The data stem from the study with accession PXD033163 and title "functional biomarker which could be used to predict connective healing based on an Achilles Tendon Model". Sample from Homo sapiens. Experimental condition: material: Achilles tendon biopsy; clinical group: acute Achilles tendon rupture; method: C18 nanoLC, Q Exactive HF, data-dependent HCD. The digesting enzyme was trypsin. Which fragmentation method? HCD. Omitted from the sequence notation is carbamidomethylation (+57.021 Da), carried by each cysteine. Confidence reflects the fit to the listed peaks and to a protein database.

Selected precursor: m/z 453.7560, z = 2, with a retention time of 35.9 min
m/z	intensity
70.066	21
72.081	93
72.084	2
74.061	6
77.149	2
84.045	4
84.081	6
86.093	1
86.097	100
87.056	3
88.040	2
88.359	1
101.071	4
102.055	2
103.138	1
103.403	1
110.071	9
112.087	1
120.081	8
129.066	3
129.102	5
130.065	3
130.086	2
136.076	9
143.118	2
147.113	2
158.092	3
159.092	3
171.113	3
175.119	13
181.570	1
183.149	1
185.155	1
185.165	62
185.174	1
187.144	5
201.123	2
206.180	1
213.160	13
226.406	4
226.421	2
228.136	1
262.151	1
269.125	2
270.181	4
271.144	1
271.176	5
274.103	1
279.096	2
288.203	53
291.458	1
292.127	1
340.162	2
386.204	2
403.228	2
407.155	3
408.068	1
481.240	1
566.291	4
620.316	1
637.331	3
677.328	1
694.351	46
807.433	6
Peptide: VLGAYDLR (confident)
PTMs: none; Bond coverage: 7 of 7; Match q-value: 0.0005; Protein match: Azurocidin (AZU1, P20160); Position in protein: 80-87; Organism: Homo sapiens; Precursor neutral mass: 905.497 Da; Cleavage: one end was not made by the enzyme; Residues whose order the peaks leave open: none
What each peak is: y1 = 175.119, y2 = 288.203, y3 = 403.228, y4 = 566.291, y5 = 637.331, y6 = 694.351, y7 = 807.433, b2 = 213.160, b3 = 270.181, y1-17 = 158.092, y2-17 = 271.176, y3-17 = 386.204, y6-17 = 677.328, a2 = 185.165, int. GA-28 = 101.071, int. GA = 129.066, int. LG-28 = 143.118, int. LG = 171.113, int. YD = 279.096, int. GAY = 292.127, int. GAYD = 407.155, imm(V) = 72.081, imm(L/I) = 86.097, imm(D) = 88.040, imm(R-17) = 112.087, imm(Y) = 136.076